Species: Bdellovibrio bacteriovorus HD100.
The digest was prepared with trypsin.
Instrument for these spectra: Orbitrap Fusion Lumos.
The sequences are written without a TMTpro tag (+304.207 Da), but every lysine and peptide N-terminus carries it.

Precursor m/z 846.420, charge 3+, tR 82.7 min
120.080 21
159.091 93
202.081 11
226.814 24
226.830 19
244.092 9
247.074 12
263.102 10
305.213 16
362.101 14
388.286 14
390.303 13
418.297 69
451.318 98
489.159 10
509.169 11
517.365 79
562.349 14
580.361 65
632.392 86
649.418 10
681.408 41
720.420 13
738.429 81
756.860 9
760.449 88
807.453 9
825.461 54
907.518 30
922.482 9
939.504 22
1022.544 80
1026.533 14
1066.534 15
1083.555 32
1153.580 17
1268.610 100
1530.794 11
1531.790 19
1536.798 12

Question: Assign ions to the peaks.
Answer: y1 (451.318) | y2 (580.361) | y3 (681.408) | y4 (738.429) | y5 (825.461) | y6 (939.504) | y7 (1026.533) | y8 (1083.555) | b1 (418.297) | b2 (517.365) | b3 (632.392) | b4 (760.449) | b5 (907.518) | b6 (1022.544) | b7 (1153.580) | b8 (1268.610) | y2-H2O (562.349) | y4-H2O (720.420) | y5-H2O (807.453) | y6-NH3 (922.482) | y8-NH3 (1066.534) | a1 (390.303) | int. SN (202.081) | int. DQ (244.092) | int. DM (247.074) | int. FD (263.102) | int. DMD (362.101) | int. FDMD (509.169) | F immonium (120.080) | W immonium (159.091) | whole tag (305.213)

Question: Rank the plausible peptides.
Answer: LVDQFDMDWGSNSGTEK
Certainty: confident, 99%

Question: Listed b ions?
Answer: b1, b2, b3, b4, b5, b6, b7 and b8.

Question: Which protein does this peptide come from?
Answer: diguanylate cyclase (Bd1434, Q6MN29), residues 47 to 63.

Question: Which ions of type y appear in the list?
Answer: y1, y2, y3, y4, y5, y6, y7 and y8.